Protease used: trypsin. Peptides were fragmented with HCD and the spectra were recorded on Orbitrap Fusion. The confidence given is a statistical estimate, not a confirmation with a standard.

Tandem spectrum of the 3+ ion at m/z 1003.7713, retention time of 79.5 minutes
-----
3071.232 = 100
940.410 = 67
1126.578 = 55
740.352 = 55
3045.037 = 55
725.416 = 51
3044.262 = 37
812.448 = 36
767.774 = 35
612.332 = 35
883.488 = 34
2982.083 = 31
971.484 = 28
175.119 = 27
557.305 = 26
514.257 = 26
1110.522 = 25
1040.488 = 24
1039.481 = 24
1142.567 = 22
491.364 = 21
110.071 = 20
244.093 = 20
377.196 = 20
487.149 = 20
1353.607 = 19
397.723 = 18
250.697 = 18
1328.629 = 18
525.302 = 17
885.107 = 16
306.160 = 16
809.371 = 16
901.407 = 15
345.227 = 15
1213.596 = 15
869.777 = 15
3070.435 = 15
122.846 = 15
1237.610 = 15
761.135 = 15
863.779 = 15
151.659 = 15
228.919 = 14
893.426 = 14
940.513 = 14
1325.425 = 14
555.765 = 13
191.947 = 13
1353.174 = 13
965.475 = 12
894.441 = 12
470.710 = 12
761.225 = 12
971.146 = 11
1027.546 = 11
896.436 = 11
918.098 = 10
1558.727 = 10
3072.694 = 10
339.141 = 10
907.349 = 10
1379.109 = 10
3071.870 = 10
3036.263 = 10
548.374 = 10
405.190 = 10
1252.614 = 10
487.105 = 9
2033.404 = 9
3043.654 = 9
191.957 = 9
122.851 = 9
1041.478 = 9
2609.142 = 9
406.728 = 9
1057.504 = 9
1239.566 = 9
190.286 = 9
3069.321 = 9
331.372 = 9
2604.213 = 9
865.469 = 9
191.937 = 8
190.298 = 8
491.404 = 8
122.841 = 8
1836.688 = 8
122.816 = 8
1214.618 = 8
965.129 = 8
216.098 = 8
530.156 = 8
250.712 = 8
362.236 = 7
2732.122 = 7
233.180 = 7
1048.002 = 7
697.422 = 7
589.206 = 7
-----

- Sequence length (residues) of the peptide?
  A total of 25 residues.

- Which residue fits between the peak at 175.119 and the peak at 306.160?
  Observed 131.041, residue mass 131.040, matched to methionine (M).

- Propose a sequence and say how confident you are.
    (tmtpro)-GYSISAGSDADTENEAVMS(ph)PEHAMR (prob. 99%)

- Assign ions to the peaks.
  m/z 110.07: imm. H
m/z 175.12: y1
m/z 216.10: int SAG
m/z 306.16: y2
m/z 362.24: b1
m/z 377.20: y3
m/z 405.19: y7-H3PO4++
m/z 470.71: y8-H3PO4++
m/z 514.26: y4
m/z 525.30: b2
m/z 555.77: y10-H3PO4++
m/z 612.33: b3
m/z 697.42: a4
m/z 725.42: b4
m/z 740.35: y6
m/z 809.37: y7-H3PO4
m/z 812.45: b5
m/z 865.47: b6-H2O
m/z 883.49: b6
m/z 907.35: y7
m/z 940.41: y8-H3PO4
m/z 940.51: b7
m/z 1027.55: b8
m/z 1039.48: y9-H3PO4
m/z 1040.49: y9-H3PO4 isotope
m/z 1110.52: y10-H3PO4
m/z 1142.57: b9
m/z 1213.60: b10
m/z 1239.57: y11-H3PO4
m/z 1328.63: b11
m/z 1353.61: y12-H3PO4
m/z 1558.73: b13

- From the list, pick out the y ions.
  y1, y2, y3, y4, y6 and y7.

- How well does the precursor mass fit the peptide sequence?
  The error is +2.2 ppm relative to the theoretical m/z of 1003.7691.

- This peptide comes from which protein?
  Teneurin-3 (Tenm3, Q9WTS6), residues 109 to 133.